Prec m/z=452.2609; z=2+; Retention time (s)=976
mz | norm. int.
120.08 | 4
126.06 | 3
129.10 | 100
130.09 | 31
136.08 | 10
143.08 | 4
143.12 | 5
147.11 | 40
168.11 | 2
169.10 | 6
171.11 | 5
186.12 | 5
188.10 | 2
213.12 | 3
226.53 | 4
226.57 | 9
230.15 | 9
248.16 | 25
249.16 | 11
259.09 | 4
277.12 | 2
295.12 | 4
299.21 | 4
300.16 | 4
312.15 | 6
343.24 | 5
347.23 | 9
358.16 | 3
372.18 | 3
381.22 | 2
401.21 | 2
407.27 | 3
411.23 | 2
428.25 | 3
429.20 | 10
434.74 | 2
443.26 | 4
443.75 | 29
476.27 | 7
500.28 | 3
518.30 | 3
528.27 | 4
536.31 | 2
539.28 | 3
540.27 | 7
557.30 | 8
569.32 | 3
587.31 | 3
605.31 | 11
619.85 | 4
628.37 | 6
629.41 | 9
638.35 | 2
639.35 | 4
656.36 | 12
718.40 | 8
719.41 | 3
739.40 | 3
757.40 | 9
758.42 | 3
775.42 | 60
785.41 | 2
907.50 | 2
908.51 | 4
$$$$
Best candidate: KGIEEVTK
Match confidence: high, 99%
PTMs: none
Calculated monoisotopic mass: 902.5073 Da
Bond coverage: 7 of 7
Protein match: Leucine--tRNA ligase (leuS, H9U9L7)
Taxon: Fervidobacterium pennivorans
Measured neutral mass: 902.507 Da
Order not shown by the fragments: none
Explained peaks: {"129.10": "y1-18", "130.09": "y1-17", "143.12": "int(GI-28)", "147.11": "y1", "168.11": "b2-18", "169.10": "b2-17", "171.11": "int(GI)", "186.12": "b2", "230.15": "y2-18", "248.16": "y2", "259.09": "int(EE)", "299.21": "b3", "300.16": "int(GIE)", "347.23": "y3", "358.16": "int(EEV)", "411.23": "b4-17", "428.25": "b4", "429.20": "int(GIEE)", "443.26": "parent-18^2", "443.75": "parent-17^2", "476.27": "y4", "539.28": "b5-18", "540.27": "b5-17", "557.30": "b5", "587.31": "y5-18", "605.31": "y5", "628.37": "a6", "638.35": "b6-18", "656.36": "b6", "718.40": "y6", "739.40": "b7-18", "757.40": "b7", "775.42": "y7"}

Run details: Source organism: Fervidobacterium pennivorans DSM 9078. Sample conditions: strain: DSM 9078; genome: CP003260. Cleaved with trypsin. Data were collected on Orbitrap Exploris 480.